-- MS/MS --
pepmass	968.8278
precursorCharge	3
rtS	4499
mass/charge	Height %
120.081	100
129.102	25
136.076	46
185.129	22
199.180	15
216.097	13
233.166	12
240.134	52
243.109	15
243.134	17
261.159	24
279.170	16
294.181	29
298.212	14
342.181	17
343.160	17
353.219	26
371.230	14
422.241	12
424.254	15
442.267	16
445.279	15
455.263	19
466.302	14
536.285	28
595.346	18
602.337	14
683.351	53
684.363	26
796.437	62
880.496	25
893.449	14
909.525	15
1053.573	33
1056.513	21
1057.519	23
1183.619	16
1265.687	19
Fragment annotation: {"294.181": "y2 +FK", "422.241": "y3 +Q", "536.285": "y4 +N", "683.351": "y5 +F", "342.181": "y5++", "796.437": "y6 +I", "909.525": "y7 +I", "455.263": "y7++", "1053.573": "y9 +GS", "371.230": "b4", "442.267": "b5 +A", "129.102": "y1-H2O", "240.134": "b3-H2O", "353.219": "b4-H2O", "424.254": "b5-H2O", "185.129": "IA internal", "233.166": "IF-CO internal", "243.109": "NQ internal", "243.134": "LE internal", "261.159": "IF internal", "298.212": "IAL internal", "120.081": "immonium F", "136.076": "immonium Y"}
Assignment: ASVIALELLNSGYEFDEGSIIFNQFK
Match confidence: 0.90
Elemental formula: C134H202N30O42; Calculated monoisotopic mass: 2903.4593 Da; Explained intensity: 72%; Bond coverage: 9 of 25; Species: Mus musculus; Measured neutral mass: 2903.462 Da; Stretches of unproven order: A1-I4, L6-E17, G18-S19, F25-K26

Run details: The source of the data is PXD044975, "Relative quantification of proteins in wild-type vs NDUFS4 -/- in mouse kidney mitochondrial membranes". The sample material stems from Mus musculus. The study examines how loss of complex I subunit NDUFS4, in a mouse model of Leigh syndrome, affects complex I structure, assembly and function. This dataset gives label-free relative quantification of proteins in kidney mitochondrial membranes from wild-type and ndufs4 knockout littermates, with repeated injections of one sample per genotype. Sample conditions: material: kidney mitochondrial membranes; genotype: wild type; health: healthy; time: age 4-5 weeks. Protein digestion was performed with trypsin. Acquisition: HCD on Q Exactive HF.